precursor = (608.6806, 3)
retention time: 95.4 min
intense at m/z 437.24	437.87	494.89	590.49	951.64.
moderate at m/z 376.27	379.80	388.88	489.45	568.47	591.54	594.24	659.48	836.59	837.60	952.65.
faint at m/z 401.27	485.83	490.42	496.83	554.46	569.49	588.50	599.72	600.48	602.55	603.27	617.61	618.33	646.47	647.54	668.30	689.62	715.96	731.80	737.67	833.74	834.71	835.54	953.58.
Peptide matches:
1) [+229.1629]-M[+15.9949]LQAFLPDMK[+229.1629]R | 50%
2) [+229.1629]-RFGFPEGSVELK[+229.1629] | 10%
Peak assignments under the best match: 437.87 [y5^2+], 494.89 [y6^2+ +L], 568.47 [y7^2+ +F], 618.33 [b3 +[+229.1629]-M[+15.9949]LQ], 836.59 [b5 +AF], 590.49 [a3], 837.60 [b5 M+1]

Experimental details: Sample origin: Homo sapiens. Proteolysis was carried out with trypsin. Note that the data were acquired on Orbitrap Fusion with CID fragmentation. Fragments were measured at unit resolution, so match them within 0.5 m/z.